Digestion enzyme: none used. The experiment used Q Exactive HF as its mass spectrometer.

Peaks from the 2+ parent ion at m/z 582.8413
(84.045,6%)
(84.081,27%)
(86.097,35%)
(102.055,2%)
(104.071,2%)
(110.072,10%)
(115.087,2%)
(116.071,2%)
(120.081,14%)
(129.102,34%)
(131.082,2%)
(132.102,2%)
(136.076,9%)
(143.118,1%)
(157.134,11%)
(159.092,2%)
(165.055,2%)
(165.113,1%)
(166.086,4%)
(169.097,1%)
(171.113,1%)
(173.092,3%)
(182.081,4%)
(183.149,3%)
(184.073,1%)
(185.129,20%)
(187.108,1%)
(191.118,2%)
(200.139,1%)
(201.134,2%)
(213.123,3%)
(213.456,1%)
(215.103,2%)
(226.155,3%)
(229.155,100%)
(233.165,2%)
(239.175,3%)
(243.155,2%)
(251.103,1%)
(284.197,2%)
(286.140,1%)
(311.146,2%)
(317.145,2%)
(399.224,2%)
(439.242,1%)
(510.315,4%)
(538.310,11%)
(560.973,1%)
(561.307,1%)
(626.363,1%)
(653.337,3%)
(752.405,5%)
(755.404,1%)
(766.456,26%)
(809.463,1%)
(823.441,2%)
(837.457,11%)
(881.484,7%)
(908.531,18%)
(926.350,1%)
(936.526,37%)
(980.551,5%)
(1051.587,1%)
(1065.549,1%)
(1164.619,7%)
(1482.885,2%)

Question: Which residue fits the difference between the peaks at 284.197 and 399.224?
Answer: The gap equals 115.027 and corresponds to aspartate (D), which has a residue mass of 115.027.

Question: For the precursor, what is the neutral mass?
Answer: Result 1163.668 Da; calc: (m/z − 1.00728) × 2.

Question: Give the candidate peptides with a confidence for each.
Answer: LAVDPNRAVPL 99%

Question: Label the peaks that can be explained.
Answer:
mz,ion
132.102,y1
229.155,y2
766.456,y7
881.484,y8
980.551,y9
1051.587,y10
185.129,b2
284.197,b3
399.224,b4
837.457,b8
936.526,b9
157.134,a2
809.463,a8
908.531,a9
143.118,int AV-CO
171.113,int AV
187.108,int VD-CO
215.103,int VD
286.140,int AVD
439.242,int PNRA
538.310,int PNRAV
86.097,imm(L/I)